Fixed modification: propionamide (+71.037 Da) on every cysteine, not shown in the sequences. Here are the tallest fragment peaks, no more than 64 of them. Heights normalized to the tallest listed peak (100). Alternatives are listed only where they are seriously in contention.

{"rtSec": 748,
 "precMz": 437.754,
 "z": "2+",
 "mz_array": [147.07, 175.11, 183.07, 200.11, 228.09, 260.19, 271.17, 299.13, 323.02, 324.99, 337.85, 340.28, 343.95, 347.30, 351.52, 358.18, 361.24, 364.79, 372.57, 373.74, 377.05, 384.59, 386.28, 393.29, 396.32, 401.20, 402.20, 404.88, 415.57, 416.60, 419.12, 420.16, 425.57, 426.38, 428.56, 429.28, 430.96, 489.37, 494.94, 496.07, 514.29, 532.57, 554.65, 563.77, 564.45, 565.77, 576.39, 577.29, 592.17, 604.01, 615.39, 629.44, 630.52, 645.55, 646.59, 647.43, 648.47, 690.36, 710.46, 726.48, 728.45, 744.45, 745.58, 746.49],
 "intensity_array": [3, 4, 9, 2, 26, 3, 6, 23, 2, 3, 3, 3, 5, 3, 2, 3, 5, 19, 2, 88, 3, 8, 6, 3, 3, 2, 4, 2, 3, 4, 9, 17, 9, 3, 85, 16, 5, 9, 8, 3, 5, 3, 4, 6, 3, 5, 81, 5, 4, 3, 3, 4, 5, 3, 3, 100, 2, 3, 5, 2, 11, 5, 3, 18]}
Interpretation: GAVASQTLK - confident
Formula: C37H67N11O13 | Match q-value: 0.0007 | Neutral mass: 873.493 Da | Residues whose order the peaks leave open: G1-A2
Assignments: y1 (147.07) | a3 (200.11) | b3 (228.09) | y2 (260.19) | b4 (299.13) | y3 (361.24) | y7-H2O 2+ (364.79) | y7 2+ (373.74) | b5 (386.28) | p-H2O 2+ (428.56) | y4 (489.37) | b6 (514.29) | y5 (576.39) | y5 isotope (577.29) | b7 (615.39) | y6-H2O (629.44) | y6 (647.43) | y6 isotope (648.47) | b8-H2O (710.46) | b8 (728.45) | y7 (746.49)

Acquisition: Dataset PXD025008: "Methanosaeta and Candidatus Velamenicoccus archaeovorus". The sample: run type: fraction series; organism: Methanosaeta and Candidatus Velamenicoccus archaeovorus (enrichment culture); material: cells; medium: methanogenic medium with limonene as carbon source; extract: 10 000 S pellet (10kS cells); fraction: gel slice 10. Digestion was done with trypsin. Precursors were fragmented using CID; instrument: LTQ Orbitrap Velos. The fragment scans are low resolution (about ±0.5 m/z).